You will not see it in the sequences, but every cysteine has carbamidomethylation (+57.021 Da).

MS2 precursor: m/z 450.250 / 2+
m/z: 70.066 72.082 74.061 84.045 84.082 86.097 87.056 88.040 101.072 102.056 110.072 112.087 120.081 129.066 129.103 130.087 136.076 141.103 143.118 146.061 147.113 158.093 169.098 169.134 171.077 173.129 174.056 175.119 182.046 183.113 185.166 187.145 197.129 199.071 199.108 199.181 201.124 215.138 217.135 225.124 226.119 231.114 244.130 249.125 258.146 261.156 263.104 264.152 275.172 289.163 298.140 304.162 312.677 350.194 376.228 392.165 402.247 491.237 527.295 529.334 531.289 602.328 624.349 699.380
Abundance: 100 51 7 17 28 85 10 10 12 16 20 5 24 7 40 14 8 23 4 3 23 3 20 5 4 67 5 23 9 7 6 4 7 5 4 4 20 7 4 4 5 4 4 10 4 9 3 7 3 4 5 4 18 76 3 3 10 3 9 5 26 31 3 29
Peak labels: y(1) (175.119), y(2) (289.163), y(3) (402.247), y(4) (531.289), y(5) (602.328), y(6) (699.380), y(6)^2 (350.194), b(2) (201.124), y(1)-17 (158.093), b(2)-18 (183.113), a(2) (173.129), int(PA-28) (141.103), int(PA) (169.098), int(PAE) (298.140), imm P (70.066), imm E-18 (84.045), imm L/I (86.097), imm N (87.056), imm E (102.056), imm R-17 (112.087)
Peptide: SLPAEINR
Conf.: high
Not ruled out: none found
Molecular formula: C38H66N12O13
Matched intensity: 58%
Protein: Leucine-rich repeat-containing protein 40 (LRRC40, Q9H9A6)
Position in protein: 211-218
Neutral mass: 898.485 Da
Order not fixed by the main ion series: S1-L2

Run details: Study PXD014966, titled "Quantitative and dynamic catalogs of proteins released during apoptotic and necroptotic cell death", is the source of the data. The sample was taken from Homo sapiens. Protease for the digest: trypsin. Fragmentation type: HCD.